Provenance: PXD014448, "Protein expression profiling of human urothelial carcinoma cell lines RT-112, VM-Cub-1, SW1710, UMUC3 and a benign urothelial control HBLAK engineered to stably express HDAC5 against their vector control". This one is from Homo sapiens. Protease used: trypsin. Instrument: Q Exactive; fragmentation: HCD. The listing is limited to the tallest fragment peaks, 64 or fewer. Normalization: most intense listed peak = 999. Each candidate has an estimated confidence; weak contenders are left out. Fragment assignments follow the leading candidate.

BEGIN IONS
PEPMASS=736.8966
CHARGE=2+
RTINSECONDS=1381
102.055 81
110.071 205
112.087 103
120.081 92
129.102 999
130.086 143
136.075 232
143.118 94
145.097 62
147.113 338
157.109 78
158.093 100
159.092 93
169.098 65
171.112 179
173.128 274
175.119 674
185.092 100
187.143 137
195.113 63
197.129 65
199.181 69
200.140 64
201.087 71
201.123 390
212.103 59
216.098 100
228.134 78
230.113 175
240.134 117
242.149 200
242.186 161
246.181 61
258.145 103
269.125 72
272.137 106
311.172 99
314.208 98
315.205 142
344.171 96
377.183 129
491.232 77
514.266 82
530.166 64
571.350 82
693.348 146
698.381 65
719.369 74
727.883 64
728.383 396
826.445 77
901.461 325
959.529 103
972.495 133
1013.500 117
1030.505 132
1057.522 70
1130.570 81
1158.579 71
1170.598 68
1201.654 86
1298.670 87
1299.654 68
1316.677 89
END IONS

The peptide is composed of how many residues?
The peptide has 13 residues.

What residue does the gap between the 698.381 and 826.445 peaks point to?
Gap of 128.064 observed, consistent with residue mass 128.059 for glutamine (Q).

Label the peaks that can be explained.
175.119 y1 +R, 959.529 y9, 1201.654 y11 +LE, 1316.677 y12 +D, 272.137 b2 +RD, 514.266 b4 +LE, 698.381 b6 +AL, 826.445 b7 +Q, 1057.522 b10 +SSG, 1170.598 b11 +L, 1298.670 b12 +Q, 157.109 y1-H2O, 158.093 y1-NH3, 1299.654 y12-NH3, 727.883 prec-H2O^2, 728.383 prec-NH3^2, 240.134 internal SGL-H2O, 258.145 internal SGL, 102.055 immonium E, 112.087 immonium R-NH3

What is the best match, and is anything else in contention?
RDLEALQSSGLQR, very strong, 99%